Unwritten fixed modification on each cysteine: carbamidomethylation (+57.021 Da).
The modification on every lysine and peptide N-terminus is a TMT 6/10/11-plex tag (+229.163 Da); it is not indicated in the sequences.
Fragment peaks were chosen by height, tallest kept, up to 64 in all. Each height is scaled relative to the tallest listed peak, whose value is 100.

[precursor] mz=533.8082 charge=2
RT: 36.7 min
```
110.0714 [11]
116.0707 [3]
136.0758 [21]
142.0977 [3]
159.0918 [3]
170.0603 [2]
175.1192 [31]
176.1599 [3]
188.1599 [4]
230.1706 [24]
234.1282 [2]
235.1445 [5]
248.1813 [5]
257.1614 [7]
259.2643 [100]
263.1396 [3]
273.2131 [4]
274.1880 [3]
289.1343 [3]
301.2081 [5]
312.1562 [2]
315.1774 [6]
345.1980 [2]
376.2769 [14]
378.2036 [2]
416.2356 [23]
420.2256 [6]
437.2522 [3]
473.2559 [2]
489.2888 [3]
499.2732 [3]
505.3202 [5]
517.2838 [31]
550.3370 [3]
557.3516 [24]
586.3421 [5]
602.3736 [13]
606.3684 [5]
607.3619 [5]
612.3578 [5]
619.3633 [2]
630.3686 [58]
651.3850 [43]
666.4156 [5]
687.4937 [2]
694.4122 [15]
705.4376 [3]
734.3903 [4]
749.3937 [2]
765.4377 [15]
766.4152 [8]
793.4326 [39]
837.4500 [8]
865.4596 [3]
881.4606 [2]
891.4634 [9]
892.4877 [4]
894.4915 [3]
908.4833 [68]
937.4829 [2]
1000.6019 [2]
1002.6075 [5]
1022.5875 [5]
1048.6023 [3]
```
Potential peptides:
#1 ADTLYVR | confident, 99%
PTMs: only the fixed ones
Elemental formula: C45[13C]4H80N11[15N]O14
Mass error: -0.3 ppm
Intensity explained: 50%
Backbone bonds with an ion: 6 of 6
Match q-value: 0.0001
Precursor neutral mass: 1065.602 Da
Residues the ladder does not order: none
Assigned peaks: 175.12 -> y1 | 274.19 -> y2 | 437.25 -> y3 | 550.34 -> y4 | 651.39 -> y5 | 766.42 -> y6 | 301.21 -> b1 | 416.24 -> b2 | 517.28 -> b3 | 630.37 -> b4 | 793.43 -> b5 | 257.16 -> y2-17 | 420.23 -> y3-17 | 499.27 -> b3-18 | 612.36 -> b4-18 | 273.21 -> a1 | 489.29 -> a3 | 602.37 -> a4 | 765.44 -> a5 | 235.14 -> int. YV-28 | 263.14 -> int. YV | 378.20 -> int. TLY | 136.08 -> Imm-Y | 230.17 -> tag ion

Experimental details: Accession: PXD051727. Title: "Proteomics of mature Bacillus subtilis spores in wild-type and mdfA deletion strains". Taxonomy: Bacillus subtilis PY79. Experimental condition: strain: PY79; material: mature spores; extract: high pH reversed-phase peptide fraction; fraction: 3. Enzyme used for proteolysis: trypsin. Which instrument? Orbitrap Fusion.